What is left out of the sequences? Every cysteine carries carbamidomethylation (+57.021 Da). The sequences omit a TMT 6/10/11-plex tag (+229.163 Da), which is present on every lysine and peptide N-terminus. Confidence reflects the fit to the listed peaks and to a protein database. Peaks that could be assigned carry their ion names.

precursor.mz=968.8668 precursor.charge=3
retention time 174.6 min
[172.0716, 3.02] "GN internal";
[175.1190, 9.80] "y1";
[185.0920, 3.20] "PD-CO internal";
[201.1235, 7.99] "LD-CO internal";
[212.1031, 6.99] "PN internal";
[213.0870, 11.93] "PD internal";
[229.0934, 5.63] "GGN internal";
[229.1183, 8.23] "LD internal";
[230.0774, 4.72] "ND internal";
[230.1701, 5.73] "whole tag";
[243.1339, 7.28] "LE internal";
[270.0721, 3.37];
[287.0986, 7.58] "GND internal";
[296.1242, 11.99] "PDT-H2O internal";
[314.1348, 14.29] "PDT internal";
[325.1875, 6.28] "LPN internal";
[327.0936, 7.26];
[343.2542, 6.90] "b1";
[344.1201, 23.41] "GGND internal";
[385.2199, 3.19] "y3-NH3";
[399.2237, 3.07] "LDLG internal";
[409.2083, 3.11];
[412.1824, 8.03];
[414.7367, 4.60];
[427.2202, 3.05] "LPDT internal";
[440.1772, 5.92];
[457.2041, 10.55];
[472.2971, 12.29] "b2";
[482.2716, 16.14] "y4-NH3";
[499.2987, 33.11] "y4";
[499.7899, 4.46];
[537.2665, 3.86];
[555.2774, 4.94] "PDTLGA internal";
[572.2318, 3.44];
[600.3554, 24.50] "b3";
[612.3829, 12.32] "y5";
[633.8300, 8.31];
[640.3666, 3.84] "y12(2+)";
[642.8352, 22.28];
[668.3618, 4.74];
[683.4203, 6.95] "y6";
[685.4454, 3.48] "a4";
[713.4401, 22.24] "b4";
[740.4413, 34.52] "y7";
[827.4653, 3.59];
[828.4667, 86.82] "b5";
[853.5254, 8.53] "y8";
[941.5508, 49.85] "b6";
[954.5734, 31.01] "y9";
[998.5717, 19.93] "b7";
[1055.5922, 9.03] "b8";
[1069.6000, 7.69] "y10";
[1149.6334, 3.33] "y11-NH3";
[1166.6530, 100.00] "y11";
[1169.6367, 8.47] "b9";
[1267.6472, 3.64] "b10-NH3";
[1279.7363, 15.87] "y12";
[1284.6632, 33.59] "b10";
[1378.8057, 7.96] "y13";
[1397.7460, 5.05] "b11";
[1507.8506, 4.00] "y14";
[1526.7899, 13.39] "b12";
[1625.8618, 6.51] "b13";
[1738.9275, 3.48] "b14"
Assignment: LEQLDLGGNDLEVLPDTLGALPNLR
Match probability: 0.99
Modifications: only the fixed ones | Elemental formula: C125[13C]4H215N32[15N]O42 | Calculated monoisotopic mass: 2903.5807 Da | Intensity explained: 89% | Cleavages seen: 22 of 24 | Neutral mass: 2903.579 Da | Order taken from the database: P22-L24

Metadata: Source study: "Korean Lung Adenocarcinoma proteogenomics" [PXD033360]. Sampled organism(s): Homo sapiens. Experimental condition: material: lung tissue; clinical group: never-smoker lung adenocarcinoma without EGFR or ALK alteration; extract: tryptic peptides, high-pH reversed-phase fraction, global proteome; fraction: 10. Protease for the digest: trypsin. Instrument used: Q Exactive. Fragmentation used: HCD.